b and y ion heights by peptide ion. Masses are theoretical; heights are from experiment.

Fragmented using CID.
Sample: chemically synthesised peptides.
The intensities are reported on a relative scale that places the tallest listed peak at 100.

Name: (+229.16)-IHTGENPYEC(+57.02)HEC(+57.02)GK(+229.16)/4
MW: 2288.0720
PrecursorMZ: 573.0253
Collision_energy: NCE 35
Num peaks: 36
240.66 2 b(2)(2+)
291.18 4 b(3)(2+)
297.17 2 y(3)(2+)
319.69 4 b(4)(2+)
343.25 5 b(1)
361.69 3 y(4)(2+)
376.28 7 y(1)
384.22 15 b(5)(2+)
430.22 5 y(5)(2+)
433.30 20 y(2)
437.86 1 y(8)(3+)
441.24 36 b(6)(2+)
470.21 27 y(9)(3+)
480.31 20 b(2)
489.76 6 b(7)(2+)
508.23 10 y(10)(3+)
510.23 16 y(6)(2+)
523.24 3 b(11)(3+)
551.24 4 y(11)(3+)
581.36 3 b(3)
593.33 17 y(3)
603.93 6 y(13)(3+)
619.60 2 b(13)(3+)
635.82 12 b(9)(2+)
638.38 5 b(4)
656.29 15 y(8)(2+)
704.81 100 y(9)(2+)
715.83 2 b(10)(2+)
722.37 7 y(4)
761.83 20 y(10)(2+)
767.42 6 b(5)
784.36 3 b(11)(2+)
826.36 4 y(11)(2+)
854.87 6 y(12)(2+)
859.43 2 y(5)
881.47 9 b(6)

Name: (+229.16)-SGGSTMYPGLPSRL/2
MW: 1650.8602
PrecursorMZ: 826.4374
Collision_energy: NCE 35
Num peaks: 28
288.20 2 y(2)
317.20 6 b(1)
374.22 3 b(2)
431.25 6 b(3)
472.29 23 y(4)
517.28 3 y(9)(2+)
518.28 10 b(4)
567.80 2 y(10)(2+)
585.37 4 y(5)
611.32 3 y(11)(2+)
619.32 18 b(5)
639.83 5 y(12)(2+)
642.39 5 y(6)
668.34 1 y(13)(2+)
739.45 59 y(7)
750.37 41 b(6)
760.89 100 b(13)(2+)
902.51 21 y(8)
913.43 69 b(7)
1010.48 3 b(8)
1033.55 10 y(9)
1067.50 18 b(9)
1134.60 9 y(10)
1180.59 43 b(10)
1221.63 5 y(11)
1278.65 7 y(12)
1335.67 14 y(13)
1364.67 3 b(12)

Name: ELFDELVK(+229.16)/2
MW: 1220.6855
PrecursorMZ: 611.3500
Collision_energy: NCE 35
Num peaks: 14
243.13 4 b(2)
376.28 54 y(1)
390.20 2 b(3)
475.34 100 y(2)
490.29 3 y(6)(2+)
505.23 5 b(4)
588.43 20 y(3)
634.27 3 b(5)
717.47 4 y(4)
747.36 13 b(6)
832.50 4 y(5)
846.42 26 b(7)
979.57 3 y(6)
1092.65 1 y(7)

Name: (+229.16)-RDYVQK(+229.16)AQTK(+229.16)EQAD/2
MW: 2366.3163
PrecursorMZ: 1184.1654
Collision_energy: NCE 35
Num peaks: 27
386.27 3 b(1)
501.30 20 b(2)
524.78 1 y(7)(2+)
660.40 2 b(7)(2+)
664.36 2 b(3)
724.42 2 b(8)(2+)
763.43 3 b(4)
819.44 6 y(5)
891.49 8 b(5)
920.49 6 y(6)
934.02 3 y(12)(2+)
953.58 34 b(10)(2+)
991.53 2 y(13)(2+)
1018.10 51 b(11)(2+)
1048.55 13 y(7)
1082.13 52 b(12)(2+)
1117.65 100 b(13)(2+)
1119.58 24 y(8)
1248.75 7 b(6)
1319.78 6 b(7)
1447.84 7 b(8)
1476.84 2 y(9)
1548.89 2 b(9)
1604.90 2 y(10)
1703.97 1 y(11)
1867.03 23 y(12)
1982.06 3 y(13)

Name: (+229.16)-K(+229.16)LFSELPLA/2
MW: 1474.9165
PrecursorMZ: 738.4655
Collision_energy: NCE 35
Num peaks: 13
300.19 11 y(3)
413.28 2 y(4)
467.81 3 b(4)(2+)
532.33 58 b(5)(2+)
587.43 3 b(1)
588.87 100 b(6)(2+)
637.40 29 b(7)(2+)
693.94 56 b(8)(2+)
700.51 2 b(2)
847.58 4 b(3)
934.61 2 b(4)
1063.66 12 b(5)
1176.74 51 b(6)

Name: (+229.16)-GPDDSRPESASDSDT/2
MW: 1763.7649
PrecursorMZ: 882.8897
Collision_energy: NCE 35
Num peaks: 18
287.19 2 b(1)
499.27 30 b(3)
542.27 7 b(8)(2+)
585.78 1 b(9)(2+)
614.30 89 b(4)
621.30 3 b(10)(2+)
664.82 2 b(11)(2+)
682.25 1 y(7)
701.33 2 b(5)
722.33 63 b(12)(2+)
765.85 4 b(13)(2+)
823.36 100 b(14)(2+)
857.43 8 b(6)
908.35 4 y(9)
1083.53 3 b(8)
1151.48 58 y(11)
1266.51 16 y(12)
1478.59 1 y(14)

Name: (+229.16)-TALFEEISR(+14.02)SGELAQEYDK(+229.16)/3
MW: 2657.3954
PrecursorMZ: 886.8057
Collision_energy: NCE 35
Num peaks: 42
331.22 11 b(1)
376.28 100 y(1)
402.26 17 b(2)
456.24 2 y(5)(2+)
491.30 18 y(2)
515.34 21 b(3)
645.87 10 b(9)(2+)
654.37 42 y(3)
662.41 19 b(4)
684.85 2 y(10)(2+)
689.38 7 b(10)(2+)
717.89 8 b(11)(2+)
769.90 9 y(11)(2+)
782.41 61 b(12)(2+)
783.41 60 y(4)
791.45 32 b(5)
813.42 11 y(12)(2+)
838.96 10 b(13)(2+)
869.96 53 y(13)(2+)
911.47 20 y(5)
920.49 38 b(6)
934.48 9 y(14)(2+)
938.50 33 b(15)(2+)
982.50 29 y(6)
999.00 18 y(15)(2+)
1003.03 55 b(16)(2+)
1033.58 17 b(7)
1072.54 31 y(16)(2+)
1084.56 18 b(17)(2+)
1095.59 24 y(7)
1120.61 16 b(8)
1129.08 31 y(17)(2+)
1164.60 45 y(18)(2+)
1224.63 5 y(8)
1281.65 6 y(9)
1290.73 2 b(9)
1368.68 12 y(10)
1377.76 2 b(10)
1563.82 5 b(12)
1676.91 2 b(13)
1747.94 3 b(14)
1876.00 2 b(15)